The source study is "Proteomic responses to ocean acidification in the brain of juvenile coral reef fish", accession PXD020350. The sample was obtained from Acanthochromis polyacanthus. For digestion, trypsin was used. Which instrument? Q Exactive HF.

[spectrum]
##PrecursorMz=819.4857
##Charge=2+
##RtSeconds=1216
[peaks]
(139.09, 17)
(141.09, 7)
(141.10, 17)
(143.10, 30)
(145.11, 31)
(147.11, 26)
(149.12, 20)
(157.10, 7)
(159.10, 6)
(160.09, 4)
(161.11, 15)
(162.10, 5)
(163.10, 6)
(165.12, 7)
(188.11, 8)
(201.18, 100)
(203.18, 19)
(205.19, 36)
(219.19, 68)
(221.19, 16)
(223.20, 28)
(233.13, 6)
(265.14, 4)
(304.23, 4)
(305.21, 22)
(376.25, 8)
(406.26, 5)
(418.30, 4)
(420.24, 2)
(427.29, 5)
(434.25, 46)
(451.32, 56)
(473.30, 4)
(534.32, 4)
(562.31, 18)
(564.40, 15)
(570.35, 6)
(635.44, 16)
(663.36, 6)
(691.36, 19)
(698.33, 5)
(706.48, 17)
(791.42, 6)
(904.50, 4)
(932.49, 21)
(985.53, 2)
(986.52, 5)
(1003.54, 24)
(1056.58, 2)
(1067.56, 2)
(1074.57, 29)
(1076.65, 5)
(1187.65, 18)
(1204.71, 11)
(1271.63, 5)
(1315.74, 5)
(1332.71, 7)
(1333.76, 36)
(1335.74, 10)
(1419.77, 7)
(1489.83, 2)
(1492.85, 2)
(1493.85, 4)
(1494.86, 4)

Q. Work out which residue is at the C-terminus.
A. Lysine, symbol K.

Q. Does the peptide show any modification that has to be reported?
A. The answer is yes: an iTRAQ 8-plex tag on the N-terminus and an iTRAQ 8-plex tag on K9.

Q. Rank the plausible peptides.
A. (+304.21)-EQEQLAALK(+304.21) - almost certain

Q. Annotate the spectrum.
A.
451.32	y1
564.40	y2
635.44	y3
706.48	y4
1204.71	y8
434.25	b1
562.31	b2
691.36	b3
932.49	b5
1003.54	b6
1074.57	b7
1187.65	b8
985.53	b6-18
406.26	a1
534.32	a2
663.36	a3
904.50	a5
305.21	intact tag

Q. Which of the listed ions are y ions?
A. y1, y2, y3, y4 and y8.

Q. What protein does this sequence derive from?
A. ATPase inhibitor, mitochondrial (A0A3Q1F6F6), residues 64 to 72.

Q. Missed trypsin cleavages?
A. Missed sites: 0.

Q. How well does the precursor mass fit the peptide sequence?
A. Since the calculated m/z is 819.4877, the error works out to -2.5 ppm.